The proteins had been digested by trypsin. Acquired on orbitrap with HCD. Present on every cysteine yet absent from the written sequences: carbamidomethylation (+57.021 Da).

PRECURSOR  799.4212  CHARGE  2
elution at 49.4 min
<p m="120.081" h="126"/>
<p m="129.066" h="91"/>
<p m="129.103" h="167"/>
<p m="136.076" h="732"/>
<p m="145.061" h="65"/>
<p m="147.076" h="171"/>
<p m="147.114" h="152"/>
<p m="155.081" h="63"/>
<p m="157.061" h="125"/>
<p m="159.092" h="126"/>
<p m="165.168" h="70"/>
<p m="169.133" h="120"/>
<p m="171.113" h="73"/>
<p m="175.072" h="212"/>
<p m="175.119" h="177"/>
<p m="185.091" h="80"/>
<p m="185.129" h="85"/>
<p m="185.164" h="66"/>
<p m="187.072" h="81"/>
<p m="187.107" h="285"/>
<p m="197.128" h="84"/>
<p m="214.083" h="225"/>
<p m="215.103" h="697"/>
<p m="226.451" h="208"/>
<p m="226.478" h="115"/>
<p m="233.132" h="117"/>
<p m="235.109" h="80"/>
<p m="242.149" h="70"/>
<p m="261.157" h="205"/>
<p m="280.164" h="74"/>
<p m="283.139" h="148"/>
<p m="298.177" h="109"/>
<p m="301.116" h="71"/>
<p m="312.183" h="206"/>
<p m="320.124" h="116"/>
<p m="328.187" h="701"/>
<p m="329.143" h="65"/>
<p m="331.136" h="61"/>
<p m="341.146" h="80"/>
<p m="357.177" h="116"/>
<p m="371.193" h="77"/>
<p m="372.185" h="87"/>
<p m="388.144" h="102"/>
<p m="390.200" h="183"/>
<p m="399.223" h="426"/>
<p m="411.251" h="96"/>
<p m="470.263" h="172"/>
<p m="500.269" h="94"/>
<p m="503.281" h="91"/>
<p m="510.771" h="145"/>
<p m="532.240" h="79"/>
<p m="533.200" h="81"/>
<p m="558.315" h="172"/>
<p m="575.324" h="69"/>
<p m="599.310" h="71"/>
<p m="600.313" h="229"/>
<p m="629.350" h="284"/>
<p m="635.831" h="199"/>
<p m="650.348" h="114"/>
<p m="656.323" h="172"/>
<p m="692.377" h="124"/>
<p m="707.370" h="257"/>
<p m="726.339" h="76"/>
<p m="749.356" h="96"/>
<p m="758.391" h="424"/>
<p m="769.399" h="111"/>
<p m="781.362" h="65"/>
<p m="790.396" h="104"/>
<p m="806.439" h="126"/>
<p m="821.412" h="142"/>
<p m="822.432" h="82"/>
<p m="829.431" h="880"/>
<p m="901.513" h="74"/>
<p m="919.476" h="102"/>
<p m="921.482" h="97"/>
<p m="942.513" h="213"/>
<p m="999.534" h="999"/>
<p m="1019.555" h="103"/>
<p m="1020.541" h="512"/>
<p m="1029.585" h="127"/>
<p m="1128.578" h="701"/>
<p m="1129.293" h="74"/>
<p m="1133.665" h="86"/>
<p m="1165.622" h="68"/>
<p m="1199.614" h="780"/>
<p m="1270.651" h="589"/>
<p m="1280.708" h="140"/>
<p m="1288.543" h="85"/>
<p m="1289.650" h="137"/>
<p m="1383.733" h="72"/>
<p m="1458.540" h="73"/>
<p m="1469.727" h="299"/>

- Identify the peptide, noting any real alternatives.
  * DVLAAEGLAEAFVHR	confident, 99%

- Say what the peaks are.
  immonium F (120.081); GL internal (171.113); y1 (175.119); LA internal (185.129); EG internal (187.072); a2 (187.107); b2 (215.103); GLA internal (242.149); y2 (312.183); b3 (328.187); AAEG internal (329.143); AEGL internal (371.193); b4 (399.223); y3 (411.251); b5 (470.263); y9++ (500.269); y4 (558.315); b6 (599.310); y11++ (600.313); y5 (629.350); y12++ (635.831); b7 (656.323); y13++ (692.377); y6 (758.391); b8 (769.399); b9-H2O (822.432); y7 (829.431); y8 (942.513); y9 (999.534); y10 (1128.578); y11 (1199.614); y12 (1270.651); y13 (1383.733)

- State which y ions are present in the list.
  y1, y2, y3, y4, y5, y6, y7, y8, y9, y10, y11, y12 and y13.

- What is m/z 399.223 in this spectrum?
  m/z 399.223 = b4; the first 4 residues (DVLA), charge 1+.